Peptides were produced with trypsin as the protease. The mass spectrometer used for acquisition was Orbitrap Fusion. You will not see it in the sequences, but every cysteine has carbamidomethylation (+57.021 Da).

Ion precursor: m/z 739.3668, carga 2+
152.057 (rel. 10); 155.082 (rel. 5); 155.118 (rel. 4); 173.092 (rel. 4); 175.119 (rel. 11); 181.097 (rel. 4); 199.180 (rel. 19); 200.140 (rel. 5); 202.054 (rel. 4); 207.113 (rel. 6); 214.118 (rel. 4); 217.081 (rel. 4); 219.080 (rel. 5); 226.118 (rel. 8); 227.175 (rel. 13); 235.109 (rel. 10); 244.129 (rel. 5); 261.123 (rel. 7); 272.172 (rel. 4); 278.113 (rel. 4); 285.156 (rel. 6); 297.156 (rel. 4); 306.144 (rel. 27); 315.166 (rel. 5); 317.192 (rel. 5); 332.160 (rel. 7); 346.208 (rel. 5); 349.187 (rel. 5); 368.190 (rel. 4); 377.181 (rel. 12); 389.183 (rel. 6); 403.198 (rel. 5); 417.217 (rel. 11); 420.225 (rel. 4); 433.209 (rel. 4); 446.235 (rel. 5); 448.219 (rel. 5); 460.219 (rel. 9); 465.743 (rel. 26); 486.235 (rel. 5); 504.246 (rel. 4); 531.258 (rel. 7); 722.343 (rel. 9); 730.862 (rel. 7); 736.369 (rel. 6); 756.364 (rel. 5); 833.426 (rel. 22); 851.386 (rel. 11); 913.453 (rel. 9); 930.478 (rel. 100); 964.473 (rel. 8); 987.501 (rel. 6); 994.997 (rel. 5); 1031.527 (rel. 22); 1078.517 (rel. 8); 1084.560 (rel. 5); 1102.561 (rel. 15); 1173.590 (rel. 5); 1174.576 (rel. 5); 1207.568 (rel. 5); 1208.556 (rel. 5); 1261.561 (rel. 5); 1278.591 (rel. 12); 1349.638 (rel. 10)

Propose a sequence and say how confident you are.
KAAENLEFEEAAR [confident, 99%]

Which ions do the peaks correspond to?
y11 = 1278.591; y1 = 175.119; y7 = 851.386; y12 = 1349.638; y6 = 722.343; y9 = 1078.517; y8 = 964.473; p-NH3++ = 730.862; y9-NH3++ = 531.258; y10 = 1207.568; y3 = 317.192; y11-NH3 = 1261.561; y4 = 446.235; b2 = 200.140
Looks chimeric with: AAYAATPPGAYAQAR (2+, m/z 739.87): b3 = 306.144; b4 = 377.181; b5 = 448.219; y7 = 736.369; y8 = 833.426; y9 = 930.478; y10 = 1031.527; y11 = 1102.561